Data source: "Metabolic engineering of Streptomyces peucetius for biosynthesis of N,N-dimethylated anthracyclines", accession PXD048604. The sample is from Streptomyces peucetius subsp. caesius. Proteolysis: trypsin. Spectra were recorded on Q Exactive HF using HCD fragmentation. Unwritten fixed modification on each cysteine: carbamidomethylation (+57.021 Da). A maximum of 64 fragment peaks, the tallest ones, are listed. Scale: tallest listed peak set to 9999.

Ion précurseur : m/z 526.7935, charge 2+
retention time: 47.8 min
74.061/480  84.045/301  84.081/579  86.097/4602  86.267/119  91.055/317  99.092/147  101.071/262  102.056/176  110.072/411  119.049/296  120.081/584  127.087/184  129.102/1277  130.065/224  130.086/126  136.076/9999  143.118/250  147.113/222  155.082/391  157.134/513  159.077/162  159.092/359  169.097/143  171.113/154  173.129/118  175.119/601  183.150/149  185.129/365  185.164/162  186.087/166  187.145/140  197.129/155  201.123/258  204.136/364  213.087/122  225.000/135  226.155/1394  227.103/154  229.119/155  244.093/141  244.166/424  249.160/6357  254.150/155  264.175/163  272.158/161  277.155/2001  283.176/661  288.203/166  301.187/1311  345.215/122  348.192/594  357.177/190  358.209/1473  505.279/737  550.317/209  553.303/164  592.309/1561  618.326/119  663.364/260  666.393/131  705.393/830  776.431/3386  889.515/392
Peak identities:
y(2) +KG	204.136
y(3) +P	301.187
y(4) +G	358.209
y(5) +F	505.279
y(6) +S	592.309
y(7) +I	705.393
y(8) +A	776.431
y(9) +L	889.515
b(2) +YL	277.155
b(3) +A	348.192
y(3)-18	283.176
a(2)	249.160
int(GP-28)	127.087
int(GP)	155.082
int(LA-28)	157.134
int(IS-28)	173.129
int(LA)	185.129
int(IS)	201.123
int(PK)	226.155
int(AIS-18)	254.150
int(AIS)	272.158
immonium K-17	84.081
immonium L/I	86.097
immonium F	120.081
immonium Y	136.076
Possible sequences:
* YLAISFGPKG, 0.99
PTMs: none; Explained intensity: 80%; Organism: Streptomyces peucetius; Measured neutral mass: 1051.572 Da; Order taken from the database: K9-G10